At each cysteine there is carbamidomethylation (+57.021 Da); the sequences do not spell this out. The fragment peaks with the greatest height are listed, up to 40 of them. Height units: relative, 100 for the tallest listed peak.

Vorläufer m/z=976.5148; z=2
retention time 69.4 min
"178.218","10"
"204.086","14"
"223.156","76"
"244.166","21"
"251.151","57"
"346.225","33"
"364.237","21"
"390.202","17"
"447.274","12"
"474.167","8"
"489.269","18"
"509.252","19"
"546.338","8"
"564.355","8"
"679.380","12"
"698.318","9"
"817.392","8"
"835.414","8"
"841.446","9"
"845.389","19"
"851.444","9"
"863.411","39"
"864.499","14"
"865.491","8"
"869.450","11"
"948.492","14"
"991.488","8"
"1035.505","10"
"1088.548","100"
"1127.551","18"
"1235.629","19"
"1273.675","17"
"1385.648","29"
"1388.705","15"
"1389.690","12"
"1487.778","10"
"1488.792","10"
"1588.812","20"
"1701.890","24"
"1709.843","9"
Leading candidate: HIITVDGKPPTWSEFPK (prob. 99%)
Modifications: none; Chemical formula: C92H138N22O25; Monoisotopic mass: 1951.0203 Da; Precursor mass error: -2.7 ppm; Source protein: Fatty acid CoA ligase Acsl3 (ACSL3, O95573); Residues: 233-249
Fragment ions:
| m/z | ion |
|---|---|
| 223.156 | a2 |
| 244.166 | y2 |
| 251.151 | b2 |
| 346.225 | b3-H2O |
| 364.237 | b3 |
| 447.274 | b4-H2O |
| 546.338 | b5-H2O |
| 564.355 | b5 |
| 679.380 | b6 |
| 698.318 | int(PPTWSE) |
| 851.444 | y15^2 |
| 864.499 | b8 |
| 991.488 | y8 |
| 1088.548 | y9 |
| 1273.675 | y11 |
| 1388.705 | y12 |
| 1487.778 | y13 |
| 1488.792 | y13+i |
| 1588.812 | y14 |
| 1701.890 | y15 |

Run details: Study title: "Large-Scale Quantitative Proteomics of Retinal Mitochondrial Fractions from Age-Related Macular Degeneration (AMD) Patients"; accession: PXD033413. This one is from Homo sapiens. Conditions of this sample: material: retinal pigment epithelium, organelle-enriched fraction; clinical group: no AMD (Minnesota Grading System stage 1). Digest: trypsin. Measured on Orbitrap Fusion Lumos.